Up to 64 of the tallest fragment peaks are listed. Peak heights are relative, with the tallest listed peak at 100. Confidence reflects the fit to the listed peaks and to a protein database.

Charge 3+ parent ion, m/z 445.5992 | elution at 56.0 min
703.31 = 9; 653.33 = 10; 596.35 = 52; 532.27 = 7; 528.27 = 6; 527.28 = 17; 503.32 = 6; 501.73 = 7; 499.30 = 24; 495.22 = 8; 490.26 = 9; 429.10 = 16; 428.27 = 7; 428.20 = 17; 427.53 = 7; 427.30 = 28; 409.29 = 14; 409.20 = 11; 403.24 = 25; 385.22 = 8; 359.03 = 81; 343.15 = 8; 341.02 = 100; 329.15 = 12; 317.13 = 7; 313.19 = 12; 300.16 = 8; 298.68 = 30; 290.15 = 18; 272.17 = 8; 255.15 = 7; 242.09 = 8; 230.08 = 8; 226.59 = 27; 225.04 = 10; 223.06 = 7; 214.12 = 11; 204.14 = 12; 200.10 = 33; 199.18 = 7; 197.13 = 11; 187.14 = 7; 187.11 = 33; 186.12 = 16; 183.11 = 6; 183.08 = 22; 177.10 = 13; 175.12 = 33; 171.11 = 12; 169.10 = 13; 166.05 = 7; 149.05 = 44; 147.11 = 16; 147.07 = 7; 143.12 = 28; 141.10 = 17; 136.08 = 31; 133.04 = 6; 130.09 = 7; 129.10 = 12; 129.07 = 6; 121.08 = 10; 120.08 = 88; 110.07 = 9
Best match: DVNVVVIPAGVPR (0.99)
Mods: none; Formula: C60H103N17O17; Calculated monoisotopic mass: 1333.7718 Da; Precursor mass error: +3.0 ppm; Measured neutral mass: 1333.776 Da; Order not shown by the fragments: D1-N3, V6-I7, A9-G10
Ions assigned:
- 596.35: y(6)
- 187.11: a(2)
- 175.12: y(1)
- 298.68: y(6)++
- 499.30: y(5)
- 527.28: b(5)
- 186.12: y(3)++
- 313.19: internal-VNV
- 329.15: b(3)
- 272.17: y(2)
- 255.15: y(2)-NH3

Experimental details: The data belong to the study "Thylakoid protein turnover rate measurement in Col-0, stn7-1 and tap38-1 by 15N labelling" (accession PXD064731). This sample is of Arabidopsis thaliana origin. Sample conditions: strain: Col-0; genotype: wild type; treatment: 15N metabolic labelling. Digestion: trypsin. Spectra from Orbitrap Exploris 240, fragmentation method HCD.